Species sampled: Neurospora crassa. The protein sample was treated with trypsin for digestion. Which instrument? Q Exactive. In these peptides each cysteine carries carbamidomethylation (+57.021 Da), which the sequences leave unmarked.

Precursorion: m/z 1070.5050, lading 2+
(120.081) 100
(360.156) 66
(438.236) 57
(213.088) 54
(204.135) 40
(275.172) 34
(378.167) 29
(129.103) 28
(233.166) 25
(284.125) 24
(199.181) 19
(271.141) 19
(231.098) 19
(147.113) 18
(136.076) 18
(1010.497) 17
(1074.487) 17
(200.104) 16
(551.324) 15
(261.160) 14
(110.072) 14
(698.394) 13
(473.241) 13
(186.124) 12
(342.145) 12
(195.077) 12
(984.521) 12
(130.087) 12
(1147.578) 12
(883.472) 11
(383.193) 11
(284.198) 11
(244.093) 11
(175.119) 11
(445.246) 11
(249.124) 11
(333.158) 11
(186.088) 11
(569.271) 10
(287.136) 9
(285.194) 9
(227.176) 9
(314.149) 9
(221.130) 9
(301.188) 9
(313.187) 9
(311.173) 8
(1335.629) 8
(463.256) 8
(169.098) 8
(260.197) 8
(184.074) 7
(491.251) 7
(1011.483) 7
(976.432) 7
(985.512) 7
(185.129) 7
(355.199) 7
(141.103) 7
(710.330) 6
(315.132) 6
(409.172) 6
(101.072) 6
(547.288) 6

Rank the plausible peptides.
ETFIANEGMYTGQFIYAGK
ID confidence: 99%

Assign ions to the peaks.
147.113 y1, 204.135 y2, 275.172 y3, 438.236 y4, 551.324 y5, 698.394 y6, 883.472 y8, 984.521 y9, 1147.578 y10, 231.098 b2, 378.167 b3, 491.251 b4, 129.103 y1-H2O, 130.087 y1-NH3, 186.124 y2-H2O, 213.088 b2-H2O, 360.156 b3-H2O, 473.241 b4-H2O, 463.256 a4, 185.129 IA internal, 186.088 AN internal, 221.130 TF-CO internal, 233.166 FI-CO internal, 244.093 NE internal, 249.124 TF internal, 261.160 FI internal, 287.136 TGQ internal, 315.132 ANE internal, 333.158 GQF internal, 101.072 Q immonium, 120.081 F immonium, 136.076 Y immonium

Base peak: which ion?
m/z 120.081, ion F immonium, the immonium ion of phenylalanine.

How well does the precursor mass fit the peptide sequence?
Error -1.3 ppm vs. calculated m/z 1070.5064.

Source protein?
60S ribosomal protein L2 (NCU00413, Q7RVQ9), residues 74 to 92.